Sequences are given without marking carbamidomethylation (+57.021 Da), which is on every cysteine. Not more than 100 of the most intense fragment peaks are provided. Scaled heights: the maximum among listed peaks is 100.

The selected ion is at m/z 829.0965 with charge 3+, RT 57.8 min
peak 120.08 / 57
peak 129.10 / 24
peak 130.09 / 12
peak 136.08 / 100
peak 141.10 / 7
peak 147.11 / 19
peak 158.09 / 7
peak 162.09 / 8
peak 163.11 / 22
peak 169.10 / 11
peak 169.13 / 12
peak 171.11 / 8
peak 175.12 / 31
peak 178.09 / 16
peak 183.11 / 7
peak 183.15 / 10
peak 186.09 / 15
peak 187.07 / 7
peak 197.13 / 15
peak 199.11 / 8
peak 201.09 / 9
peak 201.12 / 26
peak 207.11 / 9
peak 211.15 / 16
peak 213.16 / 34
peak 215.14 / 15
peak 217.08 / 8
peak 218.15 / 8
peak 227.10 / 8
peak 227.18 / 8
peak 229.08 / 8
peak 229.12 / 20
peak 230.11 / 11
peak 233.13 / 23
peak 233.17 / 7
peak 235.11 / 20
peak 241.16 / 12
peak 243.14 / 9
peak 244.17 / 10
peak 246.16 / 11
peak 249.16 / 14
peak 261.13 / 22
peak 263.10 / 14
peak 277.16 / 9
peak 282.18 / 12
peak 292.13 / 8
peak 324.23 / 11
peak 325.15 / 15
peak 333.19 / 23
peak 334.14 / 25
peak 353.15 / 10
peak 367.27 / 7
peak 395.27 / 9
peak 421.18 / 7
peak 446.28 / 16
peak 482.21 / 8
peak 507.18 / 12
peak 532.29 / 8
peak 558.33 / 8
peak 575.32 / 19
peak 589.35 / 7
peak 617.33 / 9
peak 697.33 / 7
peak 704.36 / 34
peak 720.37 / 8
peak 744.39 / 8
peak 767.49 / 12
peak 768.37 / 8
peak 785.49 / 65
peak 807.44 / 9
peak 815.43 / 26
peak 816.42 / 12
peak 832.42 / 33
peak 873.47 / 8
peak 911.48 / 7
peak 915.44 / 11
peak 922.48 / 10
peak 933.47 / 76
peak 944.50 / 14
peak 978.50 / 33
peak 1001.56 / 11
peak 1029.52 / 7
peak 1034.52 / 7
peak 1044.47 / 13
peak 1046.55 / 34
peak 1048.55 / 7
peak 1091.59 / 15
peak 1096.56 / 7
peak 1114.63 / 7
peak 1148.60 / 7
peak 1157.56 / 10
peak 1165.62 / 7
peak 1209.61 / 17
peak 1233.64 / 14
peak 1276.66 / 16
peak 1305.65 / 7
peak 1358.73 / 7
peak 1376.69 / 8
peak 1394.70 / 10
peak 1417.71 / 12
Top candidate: APLLYEQYIGQYLTQEELSAR
Match probability: 99%
Error: +5.6 ppm
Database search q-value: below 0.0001
From protein: Coiled-coil domain-containing protein 97 (CCDC97, Q96F63)
Protein positions: 181-201
Measured neutral mass: 2484.268 Da
Assigned peaks: 175.12 [y1] | 246.16 [y2] | 333.19 [y3] | 446.28 [y4] | 575.32 [y5] | 704.36 [y6] | 832.42 [y7] | 933.47 [y8] | 1046.55 [y9] | 1209.61 [y10] | 1394.70 [y12] | 169.10 [b2] | 282.18 [b3] | 395.27 [b4] | 558.33 [b5] | 815.43 [b7] | 978.50 [b8] | 1091.59 [b9] | 1148.60 [b10] | 1276.66 [b11] | 158.09 [y1-NH3] | 1029.52 [y9-NH3] | 1376.69 [y12-H2O] | 141.10 [a2] | 367.27 [a4] | 324.23 [int(PLL)] | 421.18 [int(YEQ)] | 744.39 [int(PLLYEQ)] | 136.08 [imm Y]

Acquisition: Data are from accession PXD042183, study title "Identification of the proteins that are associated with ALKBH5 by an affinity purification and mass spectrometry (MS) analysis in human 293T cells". Sample source (organism): Homo sapiens. Experimental condition: strain: HEK293T; material: nuclear extract; genotype: overexpression of HA-tagged ALKBH5; treatment: anti-HA affinity purification (bait HA-ALKBH5); medium: DMEM with 10% fetal bovine serum; extract: anti-HA immunoprecipitate, in-gel. Proteins were cut into peptides with trypsin. Fragmentation: HCD; instrument: Q Exactive.